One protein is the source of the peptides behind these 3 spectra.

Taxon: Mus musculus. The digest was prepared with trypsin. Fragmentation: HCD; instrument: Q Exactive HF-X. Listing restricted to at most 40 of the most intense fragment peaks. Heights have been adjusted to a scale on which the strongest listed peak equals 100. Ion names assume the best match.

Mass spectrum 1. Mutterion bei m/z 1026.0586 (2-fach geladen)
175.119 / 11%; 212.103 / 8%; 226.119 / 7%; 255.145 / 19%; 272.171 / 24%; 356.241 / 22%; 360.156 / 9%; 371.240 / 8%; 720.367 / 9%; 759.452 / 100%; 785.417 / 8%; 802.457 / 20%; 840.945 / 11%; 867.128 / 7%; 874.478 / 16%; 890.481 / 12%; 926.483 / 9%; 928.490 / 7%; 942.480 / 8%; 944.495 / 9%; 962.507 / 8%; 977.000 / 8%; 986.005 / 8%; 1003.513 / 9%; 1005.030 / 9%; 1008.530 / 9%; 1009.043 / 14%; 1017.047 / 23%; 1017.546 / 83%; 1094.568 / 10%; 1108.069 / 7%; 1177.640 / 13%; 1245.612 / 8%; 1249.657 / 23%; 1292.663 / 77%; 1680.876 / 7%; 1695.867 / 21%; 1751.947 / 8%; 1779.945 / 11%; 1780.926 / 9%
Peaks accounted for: {"175.119": "y1", "255.145": "y2-17", "272.171": "y2", "356.241": "b3", "371.240": "y3", "720.367": "b12^2", "759.452": "y6", "802.457": "b7", "840.945": "b14^2", "874.478": "y7", "890.481": "b15^2", "926.483": "y15^2", "1003.513": "y8", "1017.047": "parent-18^2", "1017.546": "parent-17^2", "1177.640": "b10", "1249.657": "y10", "1292.663": "b11", "1680.876": "b14", "1695.867": "y14", "1751.947": "a15", "1779.945": "b15"}
Top candidate: KARGFLEFVEDFIQVPR [very strong, 99%]

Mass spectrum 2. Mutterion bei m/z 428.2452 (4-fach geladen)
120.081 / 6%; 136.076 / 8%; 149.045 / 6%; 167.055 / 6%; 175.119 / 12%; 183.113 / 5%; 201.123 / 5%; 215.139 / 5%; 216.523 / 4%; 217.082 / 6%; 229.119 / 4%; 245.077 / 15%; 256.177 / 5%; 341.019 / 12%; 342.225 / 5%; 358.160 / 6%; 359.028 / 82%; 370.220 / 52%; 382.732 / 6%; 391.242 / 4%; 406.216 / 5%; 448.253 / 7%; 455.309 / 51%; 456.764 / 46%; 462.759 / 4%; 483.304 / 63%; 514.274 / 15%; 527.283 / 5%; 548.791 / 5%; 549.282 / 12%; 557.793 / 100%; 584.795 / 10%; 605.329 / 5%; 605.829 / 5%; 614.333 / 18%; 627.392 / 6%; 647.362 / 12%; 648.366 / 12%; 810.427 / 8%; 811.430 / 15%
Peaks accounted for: {"120.081": "b2-17^2", "175.119": "y1", "183.113": "int. LS-18", "201.123": "int. LS", "256.177": "b2", "342.225": "a3", "370.220": "b3", "382.732": "y6-17^2", "391.242": "y6^2", "448.253": "y7-17^2", "455.309": "a4", "456.764": "y7^2", "483.304": "b4", "514.274": "y8^2", "548.791": "y9-18^2", "549.282": "y9-17^2", "557.793": "y9^2", "605.329": "y10-18^2", "605.829": "y10-18^2 isotope", "614.333": "y10^2", "627.392": "y5-17"}
Top candidate: RVNILSDMHLRSIR [very strong, 99%]

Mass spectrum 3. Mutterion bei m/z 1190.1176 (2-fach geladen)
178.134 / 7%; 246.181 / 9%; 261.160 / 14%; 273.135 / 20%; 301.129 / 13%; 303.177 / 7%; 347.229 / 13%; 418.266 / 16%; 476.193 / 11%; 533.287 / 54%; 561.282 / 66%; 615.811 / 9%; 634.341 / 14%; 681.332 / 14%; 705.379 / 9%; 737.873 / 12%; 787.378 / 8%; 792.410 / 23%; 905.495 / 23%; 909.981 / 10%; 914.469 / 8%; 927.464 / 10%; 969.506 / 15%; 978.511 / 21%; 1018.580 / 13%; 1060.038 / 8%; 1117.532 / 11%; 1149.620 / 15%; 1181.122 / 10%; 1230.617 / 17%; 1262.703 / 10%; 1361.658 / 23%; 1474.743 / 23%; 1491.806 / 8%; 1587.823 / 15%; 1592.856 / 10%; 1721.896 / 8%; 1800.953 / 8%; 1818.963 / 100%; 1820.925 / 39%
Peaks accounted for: {"246.181": "y2", "261.160": "b2", "273.135": "int. YH-28", "301.129": "int. YH", "347.229": "y3", "418.266": "y4", "533.287": "a4", "561.282": "b4", "615.811": "b10^2", "634.341": "y6", "681.332": "b11^2", "705.379": "y7", "737.873": "b12^2", "787.378": "b6", "792.410": "y8", "905.495": "y9", "909.981": "y17^2", "969.506": "y18-18^2", "978.511": "y18^2", "1018.580": "y10", "1060.038": "y19^2", "1117.532": "b9", "1149.620": "y11", "1181.122": "parent-18^2", "1230.617": "b10", "1262.703": "y12", "1361.658": "b11", "1474.743": "b12", "1491.806": "y14", "1587.823": "b13", "1592.856": "y15", "1721.896": "y16", "1800.953": "y17-18", "1818.963": "y17"}
Top candidate: IFYHPETTQLMILSASEATVK [very strong, 99%]

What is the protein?
RNA-binding protein FXR1 (Fxr1, Q61584).

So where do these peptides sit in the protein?
IFYHPETTQLMILSASEATVK (159-179), RVNILSDMHLRSIR (180-193), KARGFLEFVEDFIQVPR (274-290).

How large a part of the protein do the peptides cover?
52 of 677 residues, which is 8%.